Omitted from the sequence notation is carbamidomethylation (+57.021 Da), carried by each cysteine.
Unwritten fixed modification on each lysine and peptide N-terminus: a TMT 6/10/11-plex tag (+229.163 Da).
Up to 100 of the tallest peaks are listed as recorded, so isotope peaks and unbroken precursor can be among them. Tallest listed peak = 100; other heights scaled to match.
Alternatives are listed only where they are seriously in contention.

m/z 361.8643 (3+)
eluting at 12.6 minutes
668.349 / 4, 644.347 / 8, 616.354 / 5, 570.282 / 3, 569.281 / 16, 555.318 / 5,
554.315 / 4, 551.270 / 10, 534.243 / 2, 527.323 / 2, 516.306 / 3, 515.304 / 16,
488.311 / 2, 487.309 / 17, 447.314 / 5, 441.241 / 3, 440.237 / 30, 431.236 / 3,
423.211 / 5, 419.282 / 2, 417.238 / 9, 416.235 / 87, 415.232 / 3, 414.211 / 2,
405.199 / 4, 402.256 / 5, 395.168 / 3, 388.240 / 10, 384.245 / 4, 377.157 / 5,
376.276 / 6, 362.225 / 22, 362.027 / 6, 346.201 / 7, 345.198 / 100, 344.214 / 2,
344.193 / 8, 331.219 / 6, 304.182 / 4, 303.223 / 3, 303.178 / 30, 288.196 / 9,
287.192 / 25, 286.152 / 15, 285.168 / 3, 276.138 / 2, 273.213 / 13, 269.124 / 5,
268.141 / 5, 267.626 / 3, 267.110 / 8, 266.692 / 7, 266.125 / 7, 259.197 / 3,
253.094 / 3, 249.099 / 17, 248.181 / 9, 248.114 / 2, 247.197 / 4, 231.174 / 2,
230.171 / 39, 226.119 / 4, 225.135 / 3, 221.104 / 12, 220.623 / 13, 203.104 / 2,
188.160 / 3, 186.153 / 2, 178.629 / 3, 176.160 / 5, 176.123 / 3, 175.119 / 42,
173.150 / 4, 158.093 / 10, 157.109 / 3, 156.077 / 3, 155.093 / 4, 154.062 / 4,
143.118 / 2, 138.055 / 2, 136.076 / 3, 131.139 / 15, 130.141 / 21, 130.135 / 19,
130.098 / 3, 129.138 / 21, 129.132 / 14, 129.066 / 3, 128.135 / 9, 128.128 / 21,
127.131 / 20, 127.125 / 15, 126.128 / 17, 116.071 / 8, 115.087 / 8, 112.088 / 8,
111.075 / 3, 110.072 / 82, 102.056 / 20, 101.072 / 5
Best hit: N(+0.98)AVEHQR (99%)
Chemical formula: C42[13C]4H75N14[15N]O15; Monoisotopic mass: 1082.5672 Da; Precursor error: +3.6 ppm; Intensity explained: 76%; From protein: Kinectin (Ktn1, Q61595); Location: 996-1002; Taxon: Mus musculus; Residues whose order the peaks leave open: none
Fragment annotation:
m/z 101.072: imm Q
m/z 102.056: imm E
m/z 110.072: imm H
m/z 111.075: imm H M+1
m/z 112.088: imm R-17
m/z 126.128: reporter ion
m/z 127.125: reporter ion
m/z 127.131: reporter ion
m/z 128.128: reporter ion
m/z 128.135: reporter ion
m/z 129.132: reporter ion
m/z 129.138: reporter ion
m/z 130.135: reporter ion
m/z 130.141: reporter ion
m/z 131.139: reporter ion
m/z 157.109: y1-18
m/z 158.093: y1-17
m/z 175.119: y1
m/z 176.123: y1 M+1
m/z 220.623: y3^2+
m/z 230.171: intact tag
m/z 231.174: intact tag M+1
m/z 249.099: EH-18 internal
m/z 266.125: HQ internal
m/z 267.110: EH internal
m/z 276.138: y4-18^2+
m/z 285.168: y2-18
m/z 286.152: y2-17
m/z 303.178: y2
m/z 304.182: y2 M+1
m/z 345.198: b1
m/z 346.201: b1 M+1
m/z 377.157: EHQ-18 internal
m/z 388.240: a2
m/z 395.168: EHQ internal
m/z 416.235: b2
m/z 417.238: b2 M+1
m/z 423.211: y3-17
m/z 440.237: y3
m/z 441.241: y3 M+1
m/z 487.309: a3
m/z 488.311: a3 M+1
m/z 515.304: b3
m/z 516.306: b3 M+1
m/z 551.270: y4-18
m/z 569.281: y4
m/z 570.282: y4 M+1
m/z 616.354: a4
m/z 644.347: b4
m/z 668.349: y5

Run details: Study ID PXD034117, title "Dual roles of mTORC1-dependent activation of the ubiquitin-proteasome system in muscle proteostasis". The sample was taken from Mus musculus. Sample conditions: material: skeletal muscle. The digestion used trypsin. MS used: Q Exactive HF.